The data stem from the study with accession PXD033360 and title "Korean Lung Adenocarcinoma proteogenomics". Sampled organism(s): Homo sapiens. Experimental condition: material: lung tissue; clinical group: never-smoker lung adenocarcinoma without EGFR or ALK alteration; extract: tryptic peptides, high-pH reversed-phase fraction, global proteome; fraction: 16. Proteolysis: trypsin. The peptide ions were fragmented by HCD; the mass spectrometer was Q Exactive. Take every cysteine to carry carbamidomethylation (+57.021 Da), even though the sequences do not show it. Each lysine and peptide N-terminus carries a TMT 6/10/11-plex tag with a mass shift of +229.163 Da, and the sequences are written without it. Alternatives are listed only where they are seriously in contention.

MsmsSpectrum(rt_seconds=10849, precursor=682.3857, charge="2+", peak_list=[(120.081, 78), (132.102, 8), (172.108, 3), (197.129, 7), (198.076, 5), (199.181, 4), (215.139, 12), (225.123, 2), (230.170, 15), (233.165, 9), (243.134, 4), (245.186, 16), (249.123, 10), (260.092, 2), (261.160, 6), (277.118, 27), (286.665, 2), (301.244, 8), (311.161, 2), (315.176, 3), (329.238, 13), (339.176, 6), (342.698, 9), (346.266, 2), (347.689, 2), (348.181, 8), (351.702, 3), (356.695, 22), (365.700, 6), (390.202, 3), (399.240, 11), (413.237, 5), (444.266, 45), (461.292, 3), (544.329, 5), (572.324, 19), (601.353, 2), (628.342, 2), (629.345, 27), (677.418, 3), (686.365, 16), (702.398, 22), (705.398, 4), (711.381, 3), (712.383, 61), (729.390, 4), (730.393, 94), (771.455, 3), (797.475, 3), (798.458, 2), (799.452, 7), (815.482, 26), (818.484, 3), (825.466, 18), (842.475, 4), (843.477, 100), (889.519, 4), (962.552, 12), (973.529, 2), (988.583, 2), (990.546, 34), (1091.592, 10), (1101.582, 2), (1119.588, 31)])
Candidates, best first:
- VDQGTLFELI (99%)
Modified residues: only the fixed ones | Cleavages seen: 9 of 9 | Source protein: S-phase kinase-associated protein 1 (SKP1, P63208) | Position in protein: 95-104 | Protein's organism: Homo sapiens | Residues the ladder does not order: none
Annotation:
  120.081 imm(F)
  132.102 y1
  197.129 int(TL-H2O)
  215.139 int(TL)
  225.123 int(EL-H2O)
  230.170 whole tag
  233.165 int(LF-CO)
  243.134 int(EL)
  245.186 y2
  249.123 int(FE-CO)
  261.160 int(LF)
  277.118 int(FE)
  301.244 a1
  329.238 b1
  390.202 int(LFE)
  444.266 b2
  544.329 a3
  572.324 b3
  601.353 a4
  629.345 b4
  702.398 a5
  712.383 b5-H2O
  730.393 b5
  815.482 a6
  825.466 b6-H2O
  843.477 b6
  962.552 a7
  990.546 b7
  1091.592 a8
  1101.582 b8-H2O
  1119.588 b8